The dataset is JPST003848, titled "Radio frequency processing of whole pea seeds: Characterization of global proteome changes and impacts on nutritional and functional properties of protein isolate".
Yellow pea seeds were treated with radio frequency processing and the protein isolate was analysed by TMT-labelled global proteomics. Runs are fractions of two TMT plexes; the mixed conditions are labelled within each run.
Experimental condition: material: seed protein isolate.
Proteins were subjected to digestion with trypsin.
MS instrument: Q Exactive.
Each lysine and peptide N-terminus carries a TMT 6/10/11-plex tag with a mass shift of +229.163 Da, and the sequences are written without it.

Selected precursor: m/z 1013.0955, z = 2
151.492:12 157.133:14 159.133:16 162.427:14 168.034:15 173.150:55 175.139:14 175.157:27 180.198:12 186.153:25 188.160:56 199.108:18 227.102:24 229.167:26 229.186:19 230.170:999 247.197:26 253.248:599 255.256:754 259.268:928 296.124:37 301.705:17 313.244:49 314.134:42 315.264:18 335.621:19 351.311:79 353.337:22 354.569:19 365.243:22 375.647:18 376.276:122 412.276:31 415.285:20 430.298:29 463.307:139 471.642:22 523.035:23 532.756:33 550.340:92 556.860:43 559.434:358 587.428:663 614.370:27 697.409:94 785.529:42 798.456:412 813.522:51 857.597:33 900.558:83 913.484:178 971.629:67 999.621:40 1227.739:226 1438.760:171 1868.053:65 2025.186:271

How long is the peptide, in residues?
12 residues.

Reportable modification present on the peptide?
Yes, the peptide carries deamidation on N7.

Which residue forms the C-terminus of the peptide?
Lysine (K).

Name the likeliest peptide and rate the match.
  KPESVLN[Deamidated]TFSSK (prob. 0.99)

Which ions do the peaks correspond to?
| m/z | ion |
|---|---|
| 376.276 | y1 |
| 463.307 | y2 |
| 550.340 | y3 |
| 697.409 | y4 |
| 798.456 | y5 |
| 913.484 | y6 |
| 1438.760 | y11 |
| 587.428 | b1 |
| 813.522 | b3 |
| 900.558 | b4 |
| 999.621 | b5 |
| 556.860 | b6++ |
| 1227.739 | b7 |
| 614.370 | b7++ |
| 559.434 | a1 |
| 785.529 | a3 |
| 971.629 | a5 |
| 2025.186 | p |
| 296.124 | internal-PES-H2O |
| 314.134 | internal-PES |
| 230.170 | tag ion |

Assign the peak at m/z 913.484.
What appears at m/z 913.484 is y6, namely the last 6 residues (NTFSSK), charge 1+.

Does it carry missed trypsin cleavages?
No.

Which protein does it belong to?
p54 protein (p54, O49927, Pisum sativum), residues 227 to 238.